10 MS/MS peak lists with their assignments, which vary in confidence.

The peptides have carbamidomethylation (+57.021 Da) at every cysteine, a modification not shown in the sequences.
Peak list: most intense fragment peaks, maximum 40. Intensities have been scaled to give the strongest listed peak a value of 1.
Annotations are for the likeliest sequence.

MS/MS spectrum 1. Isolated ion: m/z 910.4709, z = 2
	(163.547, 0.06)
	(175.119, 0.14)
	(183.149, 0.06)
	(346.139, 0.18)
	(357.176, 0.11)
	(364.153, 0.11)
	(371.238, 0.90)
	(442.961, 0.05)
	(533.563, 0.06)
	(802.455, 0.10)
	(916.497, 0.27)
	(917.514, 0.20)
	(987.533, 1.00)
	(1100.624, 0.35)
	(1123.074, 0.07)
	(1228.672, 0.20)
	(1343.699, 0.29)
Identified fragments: 175.119: y1, 371.238: y3, 802.455: y7, 916.497: y8, 987.533: y9, 1100.624: y10, 1228.672: y11, 1343.699: y12, 364.153: b3, 346.139: b3-H2O, 357.176: int. LDQ
ID: ESFLDQLANGNFIPVR
ID confidence: 0.99
Not ruled out: none found

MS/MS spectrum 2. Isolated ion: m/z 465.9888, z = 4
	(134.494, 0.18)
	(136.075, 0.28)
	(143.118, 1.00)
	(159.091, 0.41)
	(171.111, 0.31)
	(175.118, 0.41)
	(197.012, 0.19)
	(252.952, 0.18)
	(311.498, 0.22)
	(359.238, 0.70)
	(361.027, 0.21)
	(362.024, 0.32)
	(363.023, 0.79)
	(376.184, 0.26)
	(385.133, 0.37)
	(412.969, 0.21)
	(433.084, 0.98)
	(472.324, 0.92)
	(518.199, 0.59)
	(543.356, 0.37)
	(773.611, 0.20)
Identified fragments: 175.118: y1, 359.238: y3, 472.324: y4, 543.356: y5, 171.111: b2, 143.118: a2, 385.133: int. PDGD, 136.075: Imm-Y
ID: AVPDGDEYDKDIALAIR
ID confidence: 0.90
Not ruled out: none found

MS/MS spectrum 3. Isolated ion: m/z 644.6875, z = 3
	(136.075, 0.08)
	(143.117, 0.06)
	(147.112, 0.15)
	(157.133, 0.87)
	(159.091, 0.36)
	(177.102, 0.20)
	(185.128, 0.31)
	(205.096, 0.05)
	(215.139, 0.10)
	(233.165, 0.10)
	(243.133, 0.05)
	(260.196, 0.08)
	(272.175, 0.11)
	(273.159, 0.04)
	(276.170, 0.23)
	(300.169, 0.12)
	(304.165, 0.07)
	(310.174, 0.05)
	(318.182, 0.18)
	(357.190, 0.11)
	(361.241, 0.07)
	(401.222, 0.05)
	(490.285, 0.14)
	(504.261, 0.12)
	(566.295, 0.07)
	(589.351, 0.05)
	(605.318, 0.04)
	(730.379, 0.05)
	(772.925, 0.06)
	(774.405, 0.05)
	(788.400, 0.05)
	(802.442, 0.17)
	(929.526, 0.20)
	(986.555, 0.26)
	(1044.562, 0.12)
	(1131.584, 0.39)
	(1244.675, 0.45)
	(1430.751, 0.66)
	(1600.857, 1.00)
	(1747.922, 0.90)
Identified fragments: 147.112: y1, 260.196: y2, 361.241: y3, 490.285: y4, 605.318: y5, 401.222: y7++, 929.526: y8, 1044.562: y9, 1131.584: y10, 566.295: y10++, 1244.675: y11, 1430.751: y12, 1600.857: y14, 1747.922: y15, 185.128: b2, 157.133: a2, 177.102: int. FG-CO, 205.096: int. FG, 215.139: int. TL, 272.175: int. IW-CO, 300.169: int. IW, 318.182: int. LFG, 357.190: int. GIW, 504.261: int. FGIW, 159.091: Imm-W
ID: ALFGIWLSDKPVDETLK
ID confidence: 0.99
Not ruled out: none found

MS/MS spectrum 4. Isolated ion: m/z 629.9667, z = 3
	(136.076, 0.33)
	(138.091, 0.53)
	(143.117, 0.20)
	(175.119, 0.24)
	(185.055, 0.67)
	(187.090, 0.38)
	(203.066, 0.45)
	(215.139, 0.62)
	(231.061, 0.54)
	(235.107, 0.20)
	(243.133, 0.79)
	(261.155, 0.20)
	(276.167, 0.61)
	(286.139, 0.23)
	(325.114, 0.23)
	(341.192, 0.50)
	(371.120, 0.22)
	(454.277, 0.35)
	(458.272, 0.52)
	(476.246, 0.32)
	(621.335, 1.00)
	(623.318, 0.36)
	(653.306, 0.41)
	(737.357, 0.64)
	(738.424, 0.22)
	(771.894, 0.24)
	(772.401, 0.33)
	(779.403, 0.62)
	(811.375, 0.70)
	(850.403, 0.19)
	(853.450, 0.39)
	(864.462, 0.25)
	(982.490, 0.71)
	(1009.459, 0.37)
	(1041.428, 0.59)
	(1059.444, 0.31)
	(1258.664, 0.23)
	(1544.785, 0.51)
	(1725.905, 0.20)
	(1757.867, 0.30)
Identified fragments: 261.155: y2, 476.246: y4, 623.318: y5, 737.357: y6
ID: GDKFTWDSTINFSQNK
ID confidence: 0.90
Not ruled out: none found

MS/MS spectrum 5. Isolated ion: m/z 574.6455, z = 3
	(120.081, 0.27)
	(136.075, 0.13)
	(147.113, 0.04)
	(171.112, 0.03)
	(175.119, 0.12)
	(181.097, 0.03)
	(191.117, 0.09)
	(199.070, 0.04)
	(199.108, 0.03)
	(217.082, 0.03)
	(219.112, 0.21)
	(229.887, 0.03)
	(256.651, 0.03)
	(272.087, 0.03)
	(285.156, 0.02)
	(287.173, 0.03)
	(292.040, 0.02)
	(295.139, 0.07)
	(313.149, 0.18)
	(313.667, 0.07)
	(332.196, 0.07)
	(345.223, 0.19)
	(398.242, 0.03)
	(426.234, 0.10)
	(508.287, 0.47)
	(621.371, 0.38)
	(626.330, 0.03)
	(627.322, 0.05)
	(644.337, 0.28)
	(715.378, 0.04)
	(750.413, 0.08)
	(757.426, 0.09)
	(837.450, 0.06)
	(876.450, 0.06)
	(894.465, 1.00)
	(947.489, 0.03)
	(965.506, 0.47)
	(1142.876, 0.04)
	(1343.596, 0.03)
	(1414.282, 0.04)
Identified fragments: 175.119: y1, 345.223: y3, 508.287: y4, 621.371: y5, 750.413: y6, 837.450: y7, 894.465: y8, 965.506: y9, 219.112: b2, 332.196: b3, 644.337: b6, 757.426: b7, 876.450: y8-H2O, 947.489: y9-H2O, 626.330: b6-H2O, 191.117: a2, 171.112: int. GI, 181.097: int. PT-H2O, 199.070: int. SE-H2O, 199.108: int. PT, 217.082: int. SE, 295.139: int. PTN-H2O, 313.149: int. PTN, 426.234: int. LPTN, 120.081: Imm-F, 136.075: Imm-Y
ID: FALPTNLAGSEIYGIR
ID confidence: 0.99
Not ruled out: none found

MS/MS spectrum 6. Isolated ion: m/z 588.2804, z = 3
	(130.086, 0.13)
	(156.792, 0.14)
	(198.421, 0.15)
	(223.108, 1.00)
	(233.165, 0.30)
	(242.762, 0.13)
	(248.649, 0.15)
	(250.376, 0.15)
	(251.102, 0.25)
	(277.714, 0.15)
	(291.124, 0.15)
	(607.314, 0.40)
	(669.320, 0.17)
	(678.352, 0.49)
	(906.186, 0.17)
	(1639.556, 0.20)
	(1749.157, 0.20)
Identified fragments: 607.314: y5, 678.352: y6, 251.102: b2, 130.086: y1-NH3, 223.108: a2
ID: SYFIADESTAAGQQFK
ID confidence: 0.60
Not ruled out: anything else, 0.40

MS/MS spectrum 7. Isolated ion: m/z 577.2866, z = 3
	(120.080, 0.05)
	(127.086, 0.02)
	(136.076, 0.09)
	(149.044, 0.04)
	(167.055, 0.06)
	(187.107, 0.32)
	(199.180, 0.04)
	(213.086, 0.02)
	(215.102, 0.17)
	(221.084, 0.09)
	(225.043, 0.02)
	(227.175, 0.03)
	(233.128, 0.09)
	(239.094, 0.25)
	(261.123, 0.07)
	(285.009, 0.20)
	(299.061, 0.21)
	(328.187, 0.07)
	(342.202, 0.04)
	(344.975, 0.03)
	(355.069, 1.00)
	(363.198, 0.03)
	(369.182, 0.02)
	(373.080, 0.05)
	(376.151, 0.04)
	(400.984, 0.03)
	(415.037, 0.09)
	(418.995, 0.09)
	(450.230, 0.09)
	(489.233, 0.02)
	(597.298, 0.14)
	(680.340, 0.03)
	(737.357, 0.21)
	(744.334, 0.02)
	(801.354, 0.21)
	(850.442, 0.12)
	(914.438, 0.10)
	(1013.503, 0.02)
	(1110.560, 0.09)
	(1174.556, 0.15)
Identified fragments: 363.198: y3, 450.230: y4, 597.298: y5, 744.334: y6, 801.354: y7, 914.438: y8, 1174.556: y10, 215.102: b2, 328.187: b3, 680.340: y6-CH4SO, 737.357: y7-CH4SO, 850.442: y8-CH4SO, 1013.503: y9-CH4SO, 1110.560: y10-CH4SO, 187.107: a2, 342.202: int. ILD, 376.151: int. DPY, 489.233: int. LDPY, 120.080: Imm-F, 136.076: Imm-Y
ID: DVILDPYLGM[Oxidation]FSTSR
ID confidence: 0.99
Not ruled out: none found

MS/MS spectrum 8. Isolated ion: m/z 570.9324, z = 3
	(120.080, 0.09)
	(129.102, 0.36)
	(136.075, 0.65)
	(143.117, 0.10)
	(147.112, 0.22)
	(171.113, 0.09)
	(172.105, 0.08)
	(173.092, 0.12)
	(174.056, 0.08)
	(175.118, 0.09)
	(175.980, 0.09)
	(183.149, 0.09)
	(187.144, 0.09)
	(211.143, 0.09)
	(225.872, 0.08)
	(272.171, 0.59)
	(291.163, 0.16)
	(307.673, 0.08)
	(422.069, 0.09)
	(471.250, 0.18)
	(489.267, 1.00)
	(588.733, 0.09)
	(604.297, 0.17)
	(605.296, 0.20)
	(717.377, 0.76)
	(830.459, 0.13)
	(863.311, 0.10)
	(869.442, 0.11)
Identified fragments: 147.112: y1, 291.163: y3, 489.267: y5, 604.297: y6, 717.377: y7, 830.459: y8, 129.102: y1-H2O, 471.250: y5-H2O, 863.311: b9-H2O, 136.075: Imm-Y
ID: DGSEYNGGTILDPTSGK
ID confidence: 0.90
Not ruled out: none found

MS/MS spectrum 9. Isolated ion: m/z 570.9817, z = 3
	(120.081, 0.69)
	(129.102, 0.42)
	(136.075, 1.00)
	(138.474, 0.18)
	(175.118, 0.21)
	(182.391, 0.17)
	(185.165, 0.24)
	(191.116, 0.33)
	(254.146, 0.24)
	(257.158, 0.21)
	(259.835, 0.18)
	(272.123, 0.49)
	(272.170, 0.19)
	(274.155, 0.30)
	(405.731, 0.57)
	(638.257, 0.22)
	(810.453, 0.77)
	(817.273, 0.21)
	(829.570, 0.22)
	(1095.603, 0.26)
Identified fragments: 175.118: y1, 272.170: y2, 810.453: y7, 405.731: y7++, 191.116: a2, 272.123: int. VGD, 120.081: Imm-F
ID: AFQAVVGDLPQANKPR
ID confidence: 0.90
Not ruled out: none found

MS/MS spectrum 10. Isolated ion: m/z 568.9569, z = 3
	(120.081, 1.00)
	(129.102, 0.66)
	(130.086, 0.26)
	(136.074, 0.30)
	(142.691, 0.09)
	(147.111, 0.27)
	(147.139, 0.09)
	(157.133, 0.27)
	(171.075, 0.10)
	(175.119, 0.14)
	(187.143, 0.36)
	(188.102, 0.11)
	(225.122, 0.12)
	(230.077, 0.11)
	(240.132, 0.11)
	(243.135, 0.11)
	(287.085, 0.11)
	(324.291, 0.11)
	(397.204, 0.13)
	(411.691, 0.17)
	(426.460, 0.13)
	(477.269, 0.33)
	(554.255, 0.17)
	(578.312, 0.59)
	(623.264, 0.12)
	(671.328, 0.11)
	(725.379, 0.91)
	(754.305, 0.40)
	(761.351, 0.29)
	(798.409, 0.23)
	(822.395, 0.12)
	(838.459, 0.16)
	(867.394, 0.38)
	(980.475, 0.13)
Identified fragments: 147.111: y1, 477.269: y5, 578.312: y6, 725.379: y7, 838.459: y8, 754.305: b8, 867.394: b9, 980.475: b10, 129.102: y1-H2O, 130.086: y1-NH3, 188.102: a2, 120.081: Imm-F
ID: NTEAHSGGILFTGTTAK
ID confidence: 0.90
Not ruled out: none found

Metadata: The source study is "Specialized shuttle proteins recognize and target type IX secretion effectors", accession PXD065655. Sample organism: Flavobacterium johnsoniae. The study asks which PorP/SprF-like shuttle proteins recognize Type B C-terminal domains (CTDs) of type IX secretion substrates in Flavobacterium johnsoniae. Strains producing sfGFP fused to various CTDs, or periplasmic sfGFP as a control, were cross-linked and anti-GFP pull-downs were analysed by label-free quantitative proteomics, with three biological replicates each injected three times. Cleaved with trypsin. Spectra were acquired on Q Exactive Plus. The peak lists were processed by MaxQuant, which moves fragments of known charge to their 1+ m/z.